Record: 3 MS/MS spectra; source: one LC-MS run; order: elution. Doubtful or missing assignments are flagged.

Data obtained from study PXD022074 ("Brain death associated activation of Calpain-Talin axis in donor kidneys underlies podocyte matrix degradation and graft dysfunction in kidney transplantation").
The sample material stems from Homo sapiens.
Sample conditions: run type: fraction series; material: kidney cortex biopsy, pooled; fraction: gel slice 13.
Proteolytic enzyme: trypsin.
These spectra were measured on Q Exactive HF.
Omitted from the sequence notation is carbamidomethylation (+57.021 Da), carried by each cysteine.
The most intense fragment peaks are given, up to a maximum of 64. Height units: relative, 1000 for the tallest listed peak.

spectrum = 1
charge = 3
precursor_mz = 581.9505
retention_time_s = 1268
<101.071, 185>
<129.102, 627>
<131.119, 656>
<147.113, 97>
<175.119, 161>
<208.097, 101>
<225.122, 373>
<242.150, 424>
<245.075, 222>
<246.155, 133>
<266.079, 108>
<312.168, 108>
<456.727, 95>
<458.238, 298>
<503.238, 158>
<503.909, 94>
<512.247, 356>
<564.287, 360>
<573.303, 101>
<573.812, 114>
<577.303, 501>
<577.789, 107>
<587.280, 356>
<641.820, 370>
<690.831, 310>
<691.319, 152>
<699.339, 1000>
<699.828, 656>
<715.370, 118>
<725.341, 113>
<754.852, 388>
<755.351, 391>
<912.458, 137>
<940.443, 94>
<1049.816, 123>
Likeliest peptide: unknown

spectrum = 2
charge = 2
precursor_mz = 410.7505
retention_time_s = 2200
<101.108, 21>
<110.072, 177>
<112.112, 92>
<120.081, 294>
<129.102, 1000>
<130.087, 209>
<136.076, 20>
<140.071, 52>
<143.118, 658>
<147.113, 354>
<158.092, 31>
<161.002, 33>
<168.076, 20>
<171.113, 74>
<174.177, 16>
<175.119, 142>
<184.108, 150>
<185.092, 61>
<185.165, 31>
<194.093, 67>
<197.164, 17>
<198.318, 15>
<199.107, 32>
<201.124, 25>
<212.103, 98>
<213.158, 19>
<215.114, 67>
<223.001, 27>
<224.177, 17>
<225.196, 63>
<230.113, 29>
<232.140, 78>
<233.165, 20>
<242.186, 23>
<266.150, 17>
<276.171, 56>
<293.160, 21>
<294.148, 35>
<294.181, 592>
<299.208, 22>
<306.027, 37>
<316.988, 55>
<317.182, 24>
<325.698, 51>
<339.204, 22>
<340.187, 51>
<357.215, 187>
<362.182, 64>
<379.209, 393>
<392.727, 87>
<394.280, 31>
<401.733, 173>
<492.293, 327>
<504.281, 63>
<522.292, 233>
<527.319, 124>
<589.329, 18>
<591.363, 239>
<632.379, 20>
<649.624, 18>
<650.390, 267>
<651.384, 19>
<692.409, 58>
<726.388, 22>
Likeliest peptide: GIKLDFK
P(correct): 0.45
Other candidates: none close
Fragment assignments:
- imm. K, 101.108
- imm. F, 120.081
- y1-H2O, 129.102
- y1-NH3, 130.087
- a2, 143.118
- y1, 147.113
- b2, 171.113
- int. IK, 242.186
- y2-H2O, 276.171
- y2, 294.181
- b3, 299.208
- y5-NH3++, 317.182
- y5++, 325.698
- int. KLD, 357.215
- b4-H2O, 394.280
- y4-H2O, 504.281
- y4, 522.292
- b5, 527.319
- y5-H2O, 632.379
- y5, 650.390

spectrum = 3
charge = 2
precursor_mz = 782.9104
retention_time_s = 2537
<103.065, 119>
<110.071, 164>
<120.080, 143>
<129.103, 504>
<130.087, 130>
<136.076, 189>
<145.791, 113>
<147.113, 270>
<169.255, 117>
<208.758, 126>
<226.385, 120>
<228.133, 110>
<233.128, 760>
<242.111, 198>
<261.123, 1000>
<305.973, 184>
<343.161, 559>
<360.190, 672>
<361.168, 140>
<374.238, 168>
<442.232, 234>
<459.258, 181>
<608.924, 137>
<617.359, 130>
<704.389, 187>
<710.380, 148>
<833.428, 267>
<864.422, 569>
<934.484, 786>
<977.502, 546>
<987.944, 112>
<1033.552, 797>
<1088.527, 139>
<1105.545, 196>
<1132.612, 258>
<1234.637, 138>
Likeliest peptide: STATVQICSGSVNLK
P(correct): 0.90
Other candidates: none close
Matched intensity: 37% | Cleavages seen: 8 of 14
Fragment assignments:
- y1-H2O, 129.103
- y1-NH3, 130.087
- y1, 147.113
- b3-H2O, 242.111
- b4-H2O, 343.161
- b4, 361.168
- y3, 374.238
- b5-H2O, 442.232
- y6, 617.359
- y7, 704.389
- y8, 864.422
- y9, 977.502
- y10-NH3, 1088.527
- y10, 1105.545